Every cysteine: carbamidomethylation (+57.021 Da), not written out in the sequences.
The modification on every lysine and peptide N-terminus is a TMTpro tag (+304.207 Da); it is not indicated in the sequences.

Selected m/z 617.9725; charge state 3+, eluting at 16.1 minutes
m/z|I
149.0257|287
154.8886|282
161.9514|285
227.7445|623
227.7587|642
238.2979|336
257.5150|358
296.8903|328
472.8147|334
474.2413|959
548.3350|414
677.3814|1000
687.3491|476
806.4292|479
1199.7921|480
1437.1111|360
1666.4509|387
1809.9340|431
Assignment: VSGEEETENVGGANR
Match confidence: strong
Modifications: only the fixed ones
Chemical formula: C68[13C]7H123N21[15N]2O31
Calculated monoisotopic mass: 1850.8931 Da
Error: +1.4 ppm
Intensity explained: 39%
Species: Homo sapiens
Stretches of unproven order: V1-G3, E6-E8, N9-V10, G11-R15
Fragment ions:
474.2413 y5
548.3350 b3
677.3814 b4
687.3491 y7
806.4292 b5

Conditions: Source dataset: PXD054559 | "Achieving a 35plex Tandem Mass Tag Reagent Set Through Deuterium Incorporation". Sample origin: Homo sapiens. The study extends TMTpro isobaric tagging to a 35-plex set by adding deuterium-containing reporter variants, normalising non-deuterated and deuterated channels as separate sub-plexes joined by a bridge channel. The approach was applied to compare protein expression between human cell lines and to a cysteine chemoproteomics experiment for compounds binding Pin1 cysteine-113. Experimental condition: material: cells. Enzymatic digestion was performed using trypsin. The peptide ions were fragmented by HCD.